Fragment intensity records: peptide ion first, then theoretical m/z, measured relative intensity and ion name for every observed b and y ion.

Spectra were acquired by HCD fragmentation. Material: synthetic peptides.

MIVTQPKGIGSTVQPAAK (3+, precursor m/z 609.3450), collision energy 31
147.113 4 y1
245.132 40 b2
289.187 1 y3
344.200 5 b3
386.240 33 y4
445.248 2 b4
514.298 5 y5
578.838 5 y12^2
613.367 6 y6
627.364 56 y13^2
691.394 4 y14^2
714.414 4 y7
741.917 32 y15^2
791.452 100 y16^2
801.446 4 y8
847.994 21 y17^2
855.476 2 b8
858.468 18 y9
968.560 1 b9
971.552 3 y10
1028.573 15 y11
1156.668 2 y12
1253.721 15 y13

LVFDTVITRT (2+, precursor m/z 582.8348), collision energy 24
213.160 67 b2
276.167 4 y2
360.228 6 b3
377.214 12 y3
475.255 6 b4
476.759 13 y8^2
490.298 28 y4
523.306 10 b9^2
526.293 2 y9^2
576.303 6 b5
589.367 16 y5
675.371 5 b6
690.414 20 y6
788.455 2 b7
805.441 23 y7
952.510 100 y8
1051.578 4 y9

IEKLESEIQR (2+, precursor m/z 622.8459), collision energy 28
175.119 6 y1
243.134 15 b2
303.178 3 y2
371.229 12 b3
416.262 7 y3
484.313 19 b4
501.783 100 y8^2
545.304 5 y4
566.304 26 y9^2
613.356 7 b5
632.336 31 y5
700.388 2 b6
761.379 61 y6
829.430 2 b7
874.463 70 y7
1002.558 28 y8
1070.573 2 b9
1131.600 5 y9

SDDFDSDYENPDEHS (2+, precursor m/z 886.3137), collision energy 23
203.066 10 b2
243.109 8 y2
318.093 57 b3
372.151 9 y3
465.162 20 b4
487.178 6 y4
580.189 35 b5
584.231 100 y5
654.237 1 y11^2
667.221 10 b6
698.274 55 y6
727.771 8 y12^2
782.247 18 b7
785.284 6 y13^2
827.317 34 y7
833.792 3 b14^2
945.311 13 b8
990.380 32 y8
1074.353 16 b9
1105.407 23 y9
1188.396 14 b10
1192.439 35 y10
1307.466 29 y11
1454.534 5 y12
1569.561 2 y13

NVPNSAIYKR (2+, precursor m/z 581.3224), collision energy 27
175.119 1 y1
214.119 10 b2
474.767 100 y8^2
524.301 2 y9^2
579.361 2 y4
650.398 2 y5
737.430 5 y6
851.473 4 y7
948.526 60 y8

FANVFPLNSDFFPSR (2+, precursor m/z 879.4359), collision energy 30
219.113 9 b2
333.156 35 b3
359.204 8 y3
432.224 17 b4
506.272 6 y4
579.293 6 b5
590.293 7 y10^2
653.341 10 y5
663.828 6 y11^2
768.367 2 y6
855.400 4 y7
969.442 6 y8
1082.526 4 y9
1179.579 100 y10
1326.648 31 y11
1425.716 1 y12
1539.759 1 y13

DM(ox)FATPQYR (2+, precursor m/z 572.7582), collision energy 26
175.119 4 y1
263.070 88 b2
338.182 4 y2
410.138 38 b3
441.727 1 y7^2
466.241 2 y3
481.175 16 b4
515.245 4 y8^2
563.294 94 y4
582.223 13 b5
664.341 66 y5
735.378 66 y6
882.447 100 y7

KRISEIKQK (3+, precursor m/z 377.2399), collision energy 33
147.113 90 y1
199.647 5 b3^2
258.679 30 y4^2
275.171 45 y2
285.203 10 b2
364.227 10 b6^2
403.266 65 y3
428.274 15 b7^2
485.319 10 b4
492.303 15 b8^2
516.350 15 y4
614.362 100 b5
727.446 50 b6
855.541 20 b7

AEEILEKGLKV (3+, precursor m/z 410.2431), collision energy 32
118.086 25 y1
201.087 77 b2
246.181 54 y2
272.694 6 y5^2
330.130 19 b3
337.216 4 y6^2
359.265 8 y3
393.758 31 y7^2
416.287 46 y4
443.214 6 b4
450.300 17 y8^2
514.821 12 y9^2
544.382 65 y5
579.342 4 y10^2
673.424 63 y6
786.508 100 y7
899.592 21 y8

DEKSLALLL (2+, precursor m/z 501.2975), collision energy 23
132.102 25 y1
245.077 4 b2
245.186 42 y2
358.270 3 y3
373.172 2 b3
379.208 9 b7^2
429.307 2 y4
435.750 14 b8^2
573.288 3 b5
644.325 17 b6
757.409 100 b7
870.493 35 b8

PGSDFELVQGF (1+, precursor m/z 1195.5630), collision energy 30
242.114 10 b3
357.140 81 b4
504.209 32 b5
633.251 80 b6
746.336 100 b7
845.404 42 b8
973.463 14 b9

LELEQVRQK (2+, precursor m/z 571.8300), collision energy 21
147.113 3 y1
243.134 31 b2
275.171 4 y2
356.218 10 b3
431.272 18 y3
450.767 100 y7^2
485.261 11 b4
498.777 3 b8^2
515.288 17 y8^2
530.341 12 y4
613.319 5 b5
658.399 21 y5
712.388 9 b6
787.442 19 y6
868.489 5 b7
900.526 31 y7
996.547 10 b8

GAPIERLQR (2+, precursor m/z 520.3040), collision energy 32
129.066 15 b2
175.119 90 y1
226.119 17 b3
286.685 51 y4^2
303.178 8 y2
339.203 2 b4
351.206 3 y5^2
369.219 5 b7^2
416.262 14 y3
433.248 2 b8^2
456.275 100 y7^2
468.245 3 b5
491.793 10 y8^2
572.363 7 y4
624.346 10 b6
737.430 10 b7
814.489 3 y6
865.489 32 b8
911.542 3 y7